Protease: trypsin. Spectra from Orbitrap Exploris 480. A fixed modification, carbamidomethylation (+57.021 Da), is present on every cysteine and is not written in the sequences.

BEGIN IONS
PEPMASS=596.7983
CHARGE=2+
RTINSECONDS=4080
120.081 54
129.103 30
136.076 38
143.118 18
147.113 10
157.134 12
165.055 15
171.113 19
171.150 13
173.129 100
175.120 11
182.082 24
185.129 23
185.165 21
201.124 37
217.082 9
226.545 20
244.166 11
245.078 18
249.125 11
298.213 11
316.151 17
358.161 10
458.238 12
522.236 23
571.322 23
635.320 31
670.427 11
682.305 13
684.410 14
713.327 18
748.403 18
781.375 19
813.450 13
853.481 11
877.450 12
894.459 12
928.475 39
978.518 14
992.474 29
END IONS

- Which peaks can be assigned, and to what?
  175.120 -> y1 +R | 522.236 -> y4 +EM[Oxidation]A | 635.320 -> y5 +I | 748.403 -> y6 +L | 877.450 -> y7 +E | 992.474 -> y8 +D | 201.124 -> b2 +SL | 316.151 -> b3 +D | 458.238 -> y4-64 | 571.322 -> y5-64 | 684.410 -> y6-64 | 813.450 -> y7-64 | 928.475 -> y8-64 | 173.129 -> a2 | 358.161 -> internal LDE

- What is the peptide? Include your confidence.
  #1 SLDELIEM[Oxidation]AR [almost certain]
Apparently also in the isolation window: IALLVYADGEK [z=2] - 147.113 -> y1 | 185.129 -> b2 | 298.213 -> b3 | 682.305 -> y6 | 781.375 -> y7 | 894.459 -> y8